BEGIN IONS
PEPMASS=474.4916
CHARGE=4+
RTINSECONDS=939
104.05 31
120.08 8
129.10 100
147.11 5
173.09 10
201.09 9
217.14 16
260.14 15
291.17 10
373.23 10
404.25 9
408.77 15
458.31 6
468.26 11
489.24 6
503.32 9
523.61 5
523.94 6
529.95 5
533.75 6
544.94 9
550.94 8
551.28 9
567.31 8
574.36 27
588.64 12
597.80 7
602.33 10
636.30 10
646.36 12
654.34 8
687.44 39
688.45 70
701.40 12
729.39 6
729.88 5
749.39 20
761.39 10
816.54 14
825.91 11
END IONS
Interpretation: MIEDVLKDSEERM(ox)RK, probability 0.99
Chemical formula: C77H135N23O28S2 | Calculated monoisotopic mass: 1893.9288 Da | Mass error: +4.5 ppm | Intensity explained: 40% | Cleavages seen: 7 of 14 | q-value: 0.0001 | Stretches of unproven order: D4-V5, D8-R14
Fragment annotation: 147.11 (y1); 533.75 (y8(2+)); 597.80 (y9(2+)); 654.34 (y10(2+)); 761.39 (y12(2+)); 825.91 (y13(2+)); 550.94 (y13(3+)); 588.64 (y14(3+)); 129.10 (y1-H2O); 729.39 (y12-CH4SO(2+)); 636.30 (b11-H2O(2+)); 217.14 (a2); 104.05 (M immonium); 551.28 (y13(3+) iso1)
Further peaks fit a co-eluting peptide: MKIAVLSGK [z=2] - 260.14 (b2); 291.17 (y3); 373.23 (b3); 404.25 (y4); 503.32 (y5); 574.36 (y6); 687.44 (y7)

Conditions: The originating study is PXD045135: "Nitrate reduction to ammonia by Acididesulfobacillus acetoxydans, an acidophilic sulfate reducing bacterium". Sample organism: Acididesulfobacillus acetoxydans. Recorded for this sample: strain: DSM 29876; material: cells; medium: anoxic basal medium with glycerol and yeast extract; time: mid-exponential phase; treatment: sulfate as electron acceptor (20 mM sulfate). Digested with trypsin. Acquisition details: instrument Orbitrap Exploris 480, fragmentation HCD.